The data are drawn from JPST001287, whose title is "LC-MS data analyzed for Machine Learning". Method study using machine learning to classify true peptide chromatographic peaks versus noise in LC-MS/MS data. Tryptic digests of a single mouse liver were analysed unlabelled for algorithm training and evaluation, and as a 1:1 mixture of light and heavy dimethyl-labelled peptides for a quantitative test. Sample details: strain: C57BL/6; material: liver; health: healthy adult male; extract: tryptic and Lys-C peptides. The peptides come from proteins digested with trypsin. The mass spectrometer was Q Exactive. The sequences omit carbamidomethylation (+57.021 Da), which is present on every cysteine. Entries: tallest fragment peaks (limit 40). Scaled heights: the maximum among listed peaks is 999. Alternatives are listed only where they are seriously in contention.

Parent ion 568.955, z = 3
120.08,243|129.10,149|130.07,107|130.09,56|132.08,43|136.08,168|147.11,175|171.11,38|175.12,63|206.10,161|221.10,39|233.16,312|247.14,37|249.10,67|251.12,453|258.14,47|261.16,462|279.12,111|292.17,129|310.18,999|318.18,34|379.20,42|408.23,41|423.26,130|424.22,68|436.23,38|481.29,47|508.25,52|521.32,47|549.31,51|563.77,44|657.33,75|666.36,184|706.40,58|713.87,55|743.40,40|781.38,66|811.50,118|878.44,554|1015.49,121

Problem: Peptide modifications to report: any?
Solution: No.

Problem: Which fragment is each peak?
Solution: 175.12 is y1 +R; 666.36 is y6; 781.38 is y7 +D; 878.44 is y8 +P; 1015.49 is y9 +H; 508.25 is y9^2; 657.33 is y12^2 +GIQ; 713.87 is y13^2 +L; 279.12 is b2 +MF; 563.77 is b10^2; 251.12 is a2; 258.14 is int SAV; 318.18 is int FLG; 436.23 is int GIQH; 120.08 is F immonium

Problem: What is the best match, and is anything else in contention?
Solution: MFLGIQHPDSAVSFR
P(correct): 99%

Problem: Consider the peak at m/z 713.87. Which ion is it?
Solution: Peak at m/z 713.87, assigned y13^2: the last 13 residues (LGIQHPDSAVSFR), charge 2+.

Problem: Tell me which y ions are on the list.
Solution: y1, y6, y7, y8, y9, y12 and y13.

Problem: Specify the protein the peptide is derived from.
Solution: Cytochrome P450 7B1 (Cyp7b1, Q60991), residues 485 to 499.